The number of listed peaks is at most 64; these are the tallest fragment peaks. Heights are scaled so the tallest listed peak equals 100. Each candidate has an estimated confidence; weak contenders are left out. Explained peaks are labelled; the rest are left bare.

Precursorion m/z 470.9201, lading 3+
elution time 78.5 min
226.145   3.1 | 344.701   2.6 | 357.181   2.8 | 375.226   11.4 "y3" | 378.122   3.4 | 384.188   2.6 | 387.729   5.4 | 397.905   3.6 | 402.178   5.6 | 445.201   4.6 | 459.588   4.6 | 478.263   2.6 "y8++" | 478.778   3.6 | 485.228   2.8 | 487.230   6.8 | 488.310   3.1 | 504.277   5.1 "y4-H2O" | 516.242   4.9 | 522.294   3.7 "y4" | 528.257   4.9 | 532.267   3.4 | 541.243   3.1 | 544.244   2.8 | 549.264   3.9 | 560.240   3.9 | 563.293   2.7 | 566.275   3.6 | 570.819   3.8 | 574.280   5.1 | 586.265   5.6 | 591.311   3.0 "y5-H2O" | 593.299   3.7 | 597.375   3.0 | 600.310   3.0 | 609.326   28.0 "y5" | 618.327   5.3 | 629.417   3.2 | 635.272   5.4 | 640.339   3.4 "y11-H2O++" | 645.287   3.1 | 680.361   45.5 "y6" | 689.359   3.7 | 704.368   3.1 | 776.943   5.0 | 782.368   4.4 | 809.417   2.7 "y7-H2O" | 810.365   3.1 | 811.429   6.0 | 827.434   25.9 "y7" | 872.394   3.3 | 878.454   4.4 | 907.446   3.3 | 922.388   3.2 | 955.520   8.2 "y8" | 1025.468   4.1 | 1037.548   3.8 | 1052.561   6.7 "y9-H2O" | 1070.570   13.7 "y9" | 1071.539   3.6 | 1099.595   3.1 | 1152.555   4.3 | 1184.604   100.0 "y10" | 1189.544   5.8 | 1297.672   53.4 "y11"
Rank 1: LLNN(deam)KFASFIDK, probability 70%; or LLN(deam)NKFASFIDK, probability 30%
Positional isomers that this scan does not fully resolve.
Protein's organism: Homo sapiens | Neutral mass: 1409.738 Da

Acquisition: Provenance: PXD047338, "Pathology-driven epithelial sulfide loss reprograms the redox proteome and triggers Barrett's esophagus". Sample species: Homo sapiens. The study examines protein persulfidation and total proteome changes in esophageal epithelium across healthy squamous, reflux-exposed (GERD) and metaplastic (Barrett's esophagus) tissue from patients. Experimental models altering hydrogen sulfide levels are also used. The sample: material: esophageal biopsy. Proteins were cut into peptides with trypsin. Acquired on timsTOF Pro 2.